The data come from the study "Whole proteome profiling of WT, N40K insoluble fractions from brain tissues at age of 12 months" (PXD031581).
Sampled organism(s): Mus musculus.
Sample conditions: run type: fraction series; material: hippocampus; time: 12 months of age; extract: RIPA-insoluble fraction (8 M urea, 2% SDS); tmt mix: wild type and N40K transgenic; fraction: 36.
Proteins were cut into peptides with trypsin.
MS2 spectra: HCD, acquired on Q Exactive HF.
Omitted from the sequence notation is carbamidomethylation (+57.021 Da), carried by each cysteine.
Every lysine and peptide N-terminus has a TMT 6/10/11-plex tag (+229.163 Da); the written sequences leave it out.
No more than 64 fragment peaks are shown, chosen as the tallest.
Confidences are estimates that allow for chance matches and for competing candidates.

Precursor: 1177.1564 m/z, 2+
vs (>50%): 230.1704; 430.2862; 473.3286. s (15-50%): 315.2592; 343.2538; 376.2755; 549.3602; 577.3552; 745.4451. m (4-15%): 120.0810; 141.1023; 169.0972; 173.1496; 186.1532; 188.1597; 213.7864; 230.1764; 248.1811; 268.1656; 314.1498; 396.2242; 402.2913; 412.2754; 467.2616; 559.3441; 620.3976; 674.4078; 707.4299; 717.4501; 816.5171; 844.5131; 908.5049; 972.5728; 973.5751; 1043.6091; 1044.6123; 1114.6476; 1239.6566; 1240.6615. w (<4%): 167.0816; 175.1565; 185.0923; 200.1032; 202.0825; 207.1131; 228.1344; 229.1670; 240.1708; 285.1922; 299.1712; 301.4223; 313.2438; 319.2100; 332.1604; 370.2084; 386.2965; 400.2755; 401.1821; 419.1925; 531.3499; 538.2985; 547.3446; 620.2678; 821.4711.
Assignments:
y1 +K 376.2755
y2 +P 473.3286
y3 +F 620.3976
y4 +S 707.4299
y5 +N 821.4711
y6 +S 908.5049
y9 +PSF 1239.6566
b1 +I 343.2538
b2 +S 430.2862
b3 +F 577.3552
b4 +P 674.4078
b5 +A 745.4451
b6 +V 844.5131
b7 +Q 972.5728
b8 +A 1043.6091
b9 +A 1114.6476
b2-H2O 412.2754
b3-H2O 559.3441
a1 315.2592
a2 402.2913
a3 549.3602
a5 717.4501
a6 816.5171
internal PA-CO 141.1023
internal PS-H2O 167.0816
internal PA 169.0972
internal PS 185.0923
internal QA 200.1032
internal SN 202.0825
internal VQ 228.1344
internal PAV 268.1656
internal AVQ 299.1712
internal SFP-H2O 314.1498
internal SFP 332.1604
internal AVQA 370.2084
internal PAVQ 396.2242
internal PSFS 419.1925
internal PAVQA 467.2616
internal PAVQAA 538.2985
internal PSFSNS 620.2678
imm. F 120.0810
tag ion 230.1704
b7 13C 973.5751
b8 13C 1044.6123
y9 13C 1240.6615
Potential peptides:
1. ISFPAVQAAPSFSNSFPK (confidence 0.99)
Mods: only the fixed ones; Elemental formula: C105[13C]8H171N23[15N]2O29; Monoisotopic mass: 2352.2884 Da; Mass error: +4.2 ppm; Explained intensity: 90%; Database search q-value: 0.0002; Species: Mus musculus; Observed mass: 2352.298 Da; Residues whose order the peaks leave open: P10-F12